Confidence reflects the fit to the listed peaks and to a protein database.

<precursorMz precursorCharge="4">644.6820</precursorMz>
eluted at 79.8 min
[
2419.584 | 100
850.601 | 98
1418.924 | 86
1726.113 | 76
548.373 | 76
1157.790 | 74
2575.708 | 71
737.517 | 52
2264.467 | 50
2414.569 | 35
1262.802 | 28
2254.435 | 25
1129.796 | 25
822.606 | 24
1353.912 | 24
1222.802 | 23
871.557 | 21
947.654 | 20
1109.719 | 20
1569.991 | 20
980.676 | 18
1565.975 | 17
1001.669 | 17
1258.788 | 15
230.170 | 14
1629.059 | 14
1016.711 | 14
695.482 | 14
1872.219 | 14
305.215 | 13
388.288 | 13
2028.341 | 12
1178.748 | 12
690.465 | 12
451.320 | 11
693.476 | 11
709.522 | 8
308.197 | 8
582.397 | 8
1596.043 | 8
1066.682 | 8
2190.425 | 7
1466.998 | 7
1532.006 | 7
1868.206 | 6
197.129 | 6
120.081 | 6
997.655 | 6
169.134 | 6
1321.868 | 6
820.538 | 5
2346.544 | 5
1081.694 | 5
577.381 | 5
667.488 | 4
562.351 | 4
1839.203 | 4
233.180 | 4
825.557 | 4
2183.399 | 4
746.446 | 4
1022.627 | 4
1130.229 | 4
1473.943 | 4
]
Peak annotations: 451.320 y1 +K(tmtpro), 548.373 y2 +P, 980.676 y3 +K(tmtpro), 1109.719 y4 +E, 1222.802 y5 +I, 1321.868 y6 +V, 1418.924 y7 +P, 1532.006 y8 +L, 1629.059 y9 +P, 1726.113 y10 +P, 1839.203 y11 +L, 737.517 b1 +(tmtpro)-K(tmtpro), 850.601 b2 +L, 947.654 b3 +P, 1157.790 b5 +PL, 1353.912 b7 +PV, 1466.998 b8 +I, 1596.043 b9 +E, 2028.341 b10 +K(tmtpro), 709.522 a1, 822.606 a2, 1129.796 a5, 2575.708 precursor, 169.134 int. PV-CO, 197.129 int. PV, 308.197 int. LPP, 562.351 int. EK(tmtpro), 871.557 int. PVIEK(tmtpro), 305.215 cleaved tag
Sequence: (tmtpro)-K(tmtpro)LPPLPVIEK(tmtpro)PK(tmtpro) (0.99)
Mods: a TMTpro tag on the N-terminus, a TMTpro tag on K1, a TMTpro tag on K10 and a TMTpro tag on K12 | Elemental formula: C98[13C]28H215N19[15N]8O27 | Intensity explained: 62% | Cleavages seen: 11 of 11 | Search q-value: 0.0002

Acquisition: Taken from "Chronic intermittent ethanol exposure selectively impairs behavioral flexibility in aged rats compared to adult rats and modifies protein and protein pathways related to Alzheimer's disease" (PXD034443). Material from Rattus norvegicus was analysed. Sample details: material: hippocampus; time: young adult (8 weeks old at start); tmt mix: ethanol gavage and water gavage rats; fraction: 2. Proteolytic enzyme: trypsin. The data come from Q Exactive HF.